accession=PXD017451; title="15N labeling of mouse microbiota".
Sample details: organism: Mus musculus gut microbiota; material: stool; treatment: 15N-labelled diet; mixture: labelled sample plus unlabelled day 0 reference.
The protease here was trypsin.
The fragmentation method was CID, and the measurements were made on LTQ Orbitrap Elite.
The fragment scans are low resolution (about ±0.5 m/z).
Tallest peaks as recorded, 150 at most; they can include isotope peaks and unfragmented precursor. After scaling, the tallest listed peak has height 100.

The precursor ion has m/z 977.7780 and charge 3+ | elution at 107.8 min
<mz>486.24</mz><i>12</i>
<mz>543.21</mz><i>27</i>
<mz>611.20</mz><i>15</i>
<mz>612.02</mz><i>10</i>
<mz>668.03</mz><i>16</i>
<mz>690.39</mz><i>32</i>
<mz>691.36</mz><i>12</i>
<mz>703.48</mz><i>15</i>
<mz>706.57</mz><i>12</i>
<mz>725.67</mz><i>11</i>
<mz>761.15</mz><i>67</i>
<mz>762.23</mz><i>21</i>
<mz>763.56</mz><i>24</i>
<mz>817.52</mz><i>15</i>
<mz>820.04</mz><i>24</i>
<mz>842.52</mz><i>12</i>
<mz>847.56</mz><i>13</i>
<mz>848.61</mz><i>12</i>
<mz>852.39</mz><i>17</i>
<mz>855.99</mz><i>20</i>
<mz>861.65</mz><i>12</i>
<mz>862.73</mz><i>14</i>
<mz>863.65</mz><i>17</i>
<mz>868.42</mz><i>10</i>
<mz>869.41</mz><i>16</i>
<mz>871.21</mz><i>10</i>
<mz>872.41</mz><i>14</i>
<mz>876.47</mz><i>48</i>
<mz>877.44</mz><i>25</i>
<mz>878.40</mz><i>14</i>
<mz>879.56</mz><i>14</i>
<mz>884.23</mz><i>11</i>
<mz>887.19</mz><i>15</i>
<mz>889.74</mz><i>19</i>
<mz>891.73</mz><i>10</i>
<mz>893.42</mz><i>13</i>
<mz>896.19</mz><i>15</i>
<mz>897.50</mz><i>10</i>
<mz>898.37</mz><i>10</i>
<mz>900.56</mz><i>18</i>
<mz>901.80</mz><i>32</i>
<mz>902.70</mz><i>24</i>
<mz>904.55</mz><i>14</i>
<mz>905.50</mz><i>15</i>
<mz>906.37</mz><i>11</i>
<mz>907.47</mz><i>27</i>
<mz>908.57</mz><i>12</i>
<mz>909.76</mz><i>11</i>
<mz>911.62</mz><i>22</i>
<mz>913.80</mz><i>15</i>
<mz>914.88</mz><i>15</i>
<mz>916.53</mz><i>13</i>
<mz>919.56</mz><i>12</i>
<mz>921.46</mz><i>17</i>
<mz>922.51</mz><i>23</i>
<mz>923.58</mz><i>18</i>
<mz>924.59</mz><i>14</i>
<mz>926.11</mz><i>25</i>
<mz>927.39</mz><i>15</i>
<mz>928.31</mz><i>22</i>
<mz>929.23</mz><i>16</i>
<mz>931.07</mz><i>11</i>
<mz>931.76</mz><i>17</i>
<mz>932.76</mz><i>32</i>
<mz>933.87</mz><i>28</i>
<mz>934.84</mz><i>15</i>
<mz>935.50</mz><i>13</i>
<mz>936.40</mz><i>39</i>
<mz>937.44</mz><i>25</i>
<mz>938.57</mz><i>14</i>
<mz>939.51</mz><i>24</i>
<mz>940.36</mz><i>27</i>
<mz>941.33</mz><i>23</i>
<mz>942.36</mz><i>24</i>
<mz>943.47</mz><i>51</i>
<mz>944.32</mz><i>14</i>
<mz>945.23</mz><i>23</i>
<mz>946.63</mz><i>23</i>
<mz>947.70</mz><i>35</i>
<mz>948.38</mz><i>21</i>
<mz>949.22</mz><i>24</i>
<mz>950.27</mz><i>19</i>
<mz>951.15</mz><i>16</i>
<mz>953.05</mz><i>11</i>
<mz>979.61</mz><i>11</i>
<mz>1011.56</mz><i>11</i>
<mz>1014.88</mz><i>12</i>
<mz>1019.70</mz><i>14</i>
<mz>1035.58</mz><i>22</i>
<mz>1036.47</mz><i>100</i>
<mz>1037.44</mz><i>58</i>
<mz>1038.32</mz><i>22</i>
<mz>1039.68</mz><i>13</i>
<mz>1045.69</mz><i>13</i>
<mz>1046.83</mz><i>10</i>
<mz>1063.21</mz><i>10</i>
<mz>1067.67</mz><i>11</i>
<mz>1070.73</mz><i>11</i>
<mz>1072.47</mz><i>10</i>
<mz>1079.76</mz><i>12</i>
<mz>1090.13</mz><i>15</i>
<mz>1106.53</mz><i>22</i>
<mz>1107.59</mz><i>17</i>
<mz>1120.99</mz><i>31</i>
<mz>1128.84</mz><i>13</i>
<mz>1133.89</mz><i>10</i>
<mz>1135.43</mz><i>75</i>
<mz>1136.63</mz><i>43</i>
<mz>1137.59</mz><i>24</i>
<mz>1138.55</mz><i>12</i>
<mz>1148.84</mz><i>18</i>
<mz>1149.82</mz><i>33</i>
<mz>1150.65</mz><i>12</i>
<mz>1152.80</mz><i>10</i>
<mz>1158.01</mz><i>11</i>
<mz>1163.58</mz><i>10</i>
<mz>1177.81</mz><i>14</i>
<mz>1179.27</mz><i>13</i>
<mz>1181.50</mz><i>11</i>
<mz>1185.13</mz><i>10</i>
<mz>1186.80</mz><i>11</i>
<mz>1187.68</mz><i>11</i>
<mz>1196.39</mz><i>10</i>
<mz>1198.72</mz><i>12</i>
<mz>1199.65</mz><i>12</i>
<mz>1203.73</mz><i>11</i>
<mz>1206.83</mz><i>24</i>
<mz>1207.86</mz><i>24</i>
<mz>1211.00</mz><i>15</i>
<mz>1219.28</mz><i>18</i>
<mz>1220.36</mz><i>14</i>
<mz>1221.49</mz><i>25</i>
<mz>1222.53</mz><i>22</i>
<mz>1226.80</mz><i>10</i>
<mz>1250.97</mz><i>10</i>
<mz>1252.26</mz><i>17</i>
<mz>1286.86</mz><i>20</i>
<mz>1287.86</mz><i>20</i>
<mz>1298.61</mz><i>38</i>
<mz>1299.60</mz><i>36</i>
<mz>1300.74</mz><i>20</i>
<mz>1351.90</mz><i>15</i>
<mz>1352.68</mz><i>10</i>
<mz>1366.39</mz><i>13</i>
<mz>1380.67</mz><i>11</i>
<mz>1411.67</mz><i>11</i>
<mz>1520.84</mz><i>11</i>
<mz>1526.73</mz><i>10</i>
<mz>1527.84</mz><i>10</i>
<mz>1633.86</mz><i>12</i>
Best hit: N[+0.9840]GEEFSKELADLADLYVC[+57.0215]DAFGSSHR, probability 0.90
Mods: deamidation on N1 and carbamidomethylation on C18; Mass error: +3.2 ppm; Intensity explained: 29%; Cleavages seen: 14 of 25; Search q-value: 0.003; Observed mass: 2930.312 Da; Stretches of unproven order: N1-F5, S6-E8, L12-A13, D19-A20, S23-R26
Explained peaks: y4 (486.24), y5 (543.21), y6 (690.39), y6 13C (691.36), b13²⁺ (703.48), b14²⁺ or y7 (761.15), b15²⁺ (817.52), y15²⁺ (855.99), y8 (876.47), y8 13C (877.44), b8 (922.51), b9 (1035.58), y9 (1036.47), y9 13C (1037.44), b10 (1106.53), b10 13C (1107.59), y10 (1135.43), y10 13C (1136.63), y21²⁺ (1177.81), b11 (1221.49), b11 13C (1222.53), y11 (1298.61), y11 13C (1299.60), y12 (1411.67), y13 (1526.73), y13 13C (1527.84), b15 (1633.86)